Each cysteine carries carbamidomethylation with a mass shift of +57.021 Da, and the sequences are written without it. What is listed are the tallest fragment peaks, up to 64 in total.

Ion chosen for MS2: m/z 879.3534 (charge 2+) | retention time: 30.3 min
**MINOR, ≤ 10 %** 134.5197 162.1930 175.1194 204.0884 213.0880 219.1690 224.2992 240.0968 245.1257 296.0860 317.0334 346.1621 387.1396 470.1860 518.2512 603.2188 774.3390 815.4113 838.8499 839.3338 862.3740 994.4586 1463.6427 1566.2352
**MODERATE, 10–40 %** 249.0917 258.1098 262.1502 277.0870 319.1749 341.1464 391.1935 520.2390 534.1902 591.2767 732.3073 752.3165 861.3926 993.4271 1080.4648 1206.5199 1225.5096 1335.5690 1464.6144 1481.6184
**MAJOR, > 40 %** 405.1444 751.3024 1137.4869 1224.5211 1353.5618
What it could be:
  M[Oxidation]EQESGSLECAEESR (0.99)
Modifications: oxidation on M1; Elemental formula: C66H108N20O32S2; Theoretical neutral mass: 1756.6880 Da; Share of listed intensity explained: 79%; Bond coverage: 12 of 14; Protein: Myosin-9 isoform X1 (myh9b, A0AC58J082); Protein's organism: Danio rerio
Peaks accounted for: y1 (175.1194); b2-CH4SO (213.0880); int(EQ-H2O) (240.0968); y2-NH3 (245.1257); a2 (249.0917); int(EQ) (258.1098); y2 (262.1502); b2 (277.0870); b3-CH4SO (341.1464); b3-H2O (387.1396); y3 (391.1935); b3 (405.1444); b4-CH4SO (470.1860); y4 (520.2390); b4 (534.1902); y5 (591.2767); b5-H2O (603.2188); y13-H2O²⁺ (732.3073); y6 (751.3024); y8 (993.4271); y9 (1080.4648); y10 (1137.4869); y11-H2O (1206.5199); y11 (1224.5211); y12-H2O (1335.5690); y12 (1353.5618); y13-NH3 (1464.6144); y13 (1481.6184)

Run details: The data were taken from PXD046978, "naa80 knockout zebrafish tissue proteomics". Sample from Danio rerio. The sample: material: gut; genotype: wild type. Enzyme: trypsin. Spectra from Orbitrap Exploris 480, fragmentation method HCD.